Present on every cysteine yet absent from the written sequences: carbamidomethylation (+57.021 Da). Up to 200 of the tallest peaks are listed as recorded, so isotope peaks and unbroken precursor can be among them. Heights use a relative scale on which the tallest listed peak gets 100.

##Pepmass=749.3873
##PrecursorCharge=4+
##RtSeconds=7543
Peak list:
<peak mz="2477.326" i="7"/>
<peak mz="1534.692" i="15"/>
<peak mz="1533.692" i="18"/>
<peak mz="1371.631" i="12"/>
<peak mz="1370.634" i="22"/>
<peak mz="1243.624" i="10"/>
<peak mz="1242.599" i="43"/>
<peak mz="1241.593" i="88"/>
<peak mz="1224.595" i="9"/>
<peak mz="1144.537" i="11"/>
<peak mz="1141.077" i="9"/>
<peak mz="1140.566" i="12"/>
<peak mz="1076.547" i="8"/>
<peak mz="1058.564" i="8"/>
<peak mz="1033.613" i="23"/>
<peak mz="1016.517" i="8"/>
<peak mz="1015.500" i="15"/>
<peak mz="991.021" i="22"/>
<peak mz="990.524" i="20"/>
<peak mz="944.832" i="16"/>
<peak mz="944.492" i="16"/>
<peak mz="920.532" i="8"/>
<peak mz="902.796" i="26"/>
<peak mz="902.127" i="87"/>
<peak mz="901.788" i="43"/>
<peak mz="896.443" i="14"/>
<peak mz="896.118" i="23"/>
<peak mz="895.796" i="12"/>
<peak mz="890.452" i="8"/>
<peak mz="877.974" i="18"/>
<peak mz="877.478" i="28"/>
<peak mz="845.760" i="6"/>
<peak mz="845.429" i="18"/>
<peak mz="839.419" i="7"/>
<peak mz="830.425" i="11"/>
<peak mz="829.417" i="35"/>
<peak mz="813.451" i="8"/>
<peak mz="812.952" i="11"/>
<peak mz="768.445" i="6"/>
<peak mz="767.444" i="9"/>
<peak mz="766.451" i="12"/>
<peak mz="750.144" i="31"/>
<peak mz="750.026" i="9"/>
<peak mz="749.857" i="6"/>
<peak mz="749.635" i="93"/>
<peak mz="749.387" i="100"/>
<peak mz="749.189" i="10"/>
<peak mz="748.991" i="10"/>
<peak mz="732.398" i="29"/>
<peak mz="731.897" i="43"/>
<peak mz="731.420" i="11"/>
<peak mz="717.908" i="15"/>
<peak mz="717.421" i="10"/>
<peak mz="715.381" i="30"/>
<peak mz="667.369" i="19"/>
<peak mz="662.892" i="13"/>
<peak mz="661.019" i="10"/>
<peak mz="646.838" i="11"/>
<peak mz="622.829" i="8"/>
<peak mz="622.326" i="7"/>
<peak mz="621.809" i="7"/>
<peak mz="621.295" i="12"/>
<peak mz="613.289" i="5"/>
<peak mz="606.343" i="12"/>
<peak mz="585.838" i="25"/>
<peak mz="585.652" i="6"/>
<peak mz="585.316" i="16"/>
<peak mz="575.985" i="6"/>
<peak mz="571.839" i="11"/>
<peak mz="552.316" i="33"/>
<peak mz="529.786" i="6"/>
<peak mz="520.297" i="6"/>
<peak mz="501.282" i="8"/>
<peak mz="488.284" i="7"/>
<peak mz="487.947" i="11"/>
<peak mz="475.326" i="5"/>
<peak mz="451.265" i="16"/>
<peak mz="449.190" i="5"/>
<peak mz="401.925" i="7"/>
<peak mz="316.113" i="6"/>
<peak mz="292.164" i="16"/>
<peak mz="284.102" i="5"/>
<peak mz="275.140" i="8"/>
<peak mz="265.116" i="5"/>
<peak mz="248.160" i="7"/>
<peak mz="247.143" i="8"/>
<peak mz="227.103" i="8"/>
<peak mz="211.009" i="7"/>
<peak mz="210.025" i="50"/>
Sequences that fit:
* YKGIPRPAITNLHYEPEWNYTLYR [very strong, 99%]
Precursor error: +0.4 ppm | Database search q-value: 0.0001
Ions assigned: precursor^4+ 749.387; precursor^4+ iso1 749.635; y9 1241.593; y22^3+ iso1 902.127; y22^3+ 901.788; y9 iso1 1242.599; y6 829.417; y4 552.316; y5 715.381; b15^2+ 877.478; y10 1370.634; b17^2+ iso1 991.021; b17^2+ 990.524; y11 1533.692; b15^2+ iso1 877.974; b15^3+ 585.316; y23^3+ iso1 944.832; y3 451.265; y23^3+ 944.492; b2 292.164; y7 1015.500; y11 iso1 1534.692; b12^2+ 662.892; b19^2+ 1140.566; y9^2+ 621.295; b11^2+ 606.343; y10 iso1 1371.631; b14^2+ 812.952; b13^3+ 487.947; y6 iso1 830.425; b13^2+ 731.420; y8 1144.537; b19^2+ iso1 1141.077; b2-NH3 275.140; internal EP 227.103; b14^2+ iso1 813.451; b13^3+ iso1 488.284; b15^3+ iso1 585.652; internal YT 265.116

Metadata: Species in the dataset: Leishmania tarentolae and Trypanosoma cruzi cruzi. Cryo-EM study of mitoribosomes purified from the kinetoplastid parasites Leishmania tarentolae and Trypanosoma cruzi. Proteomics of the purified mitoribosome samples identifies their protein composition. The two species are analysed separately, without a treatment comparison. The protease used was trypsin. Acquisition instrument: Q Exactive.